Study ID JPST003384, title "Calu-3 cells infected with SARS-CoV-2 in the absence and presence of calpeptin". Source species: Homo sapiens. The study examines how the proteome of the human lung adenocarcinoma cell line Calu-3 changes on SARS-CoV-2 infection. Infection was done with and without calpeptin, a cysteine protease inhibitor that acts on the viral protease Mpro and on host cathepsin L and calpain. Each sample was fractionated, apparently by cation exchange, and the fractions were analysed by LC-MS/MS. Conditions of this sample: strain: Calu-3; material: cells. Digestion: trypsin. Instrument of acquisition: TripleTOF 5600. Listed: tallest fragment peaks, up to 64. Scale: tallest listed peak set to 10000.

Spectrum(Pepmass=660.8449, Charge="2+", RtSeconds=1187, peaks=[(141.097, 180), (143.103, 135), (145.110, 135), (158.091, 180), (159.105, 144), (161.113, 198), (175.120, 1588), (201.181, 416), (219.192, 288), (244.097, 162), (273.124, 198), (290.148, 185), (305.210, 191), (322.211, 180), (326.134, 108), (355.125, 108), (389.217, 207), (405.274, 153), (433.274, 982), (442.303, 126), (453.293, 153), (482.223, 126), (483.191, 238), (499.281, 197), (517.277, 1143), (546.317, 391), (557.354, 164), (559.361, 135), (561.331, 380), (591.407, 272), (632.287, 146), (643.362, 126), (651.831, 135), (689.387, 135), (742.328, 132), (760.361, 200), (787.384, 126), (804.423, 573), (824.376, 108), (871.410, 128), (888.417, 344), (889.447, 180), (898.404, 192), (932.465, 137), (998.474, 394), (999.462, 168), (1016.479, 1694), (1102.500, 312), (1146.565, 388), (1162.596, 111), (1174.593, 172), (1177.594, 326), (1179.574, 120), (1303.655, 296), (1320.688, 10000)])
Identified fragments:
| m/z | ion |
|---|---|
| 1320.688 | precursor |
| 175.120 | y1 |
| 517.277 | y4 |
| 433.274 | b1 |
| 804.423 | b4 |
| 1146.565 | b7 |
| 561.331 | b2 |
| 888.417 | y7 |
| 389.217 | y3 |
| 760.361 | y6 |
| 273.124 | y2-NH3 |
| 290.148 | y2 |
| 158.091 | y1-NH3 |
| 405.274 | a1 |
| 932.465 | b5 |
| 651.831 | precursor-H2O^2+ |
| 689.387 | b3 |
| 787.384 | b4-NH3 |
Assignment: [+304.2054]-QQQDQVDR
Estimated confidence: confident, 99%
Next best: none
Calculated monoisotopic mass: 1319.6736 Da; Bond coverage: 7 of 7; Species: Homo sapiens; Precursor neutral mass: 1319.675 Da; Residues whose order the peaks leave open: none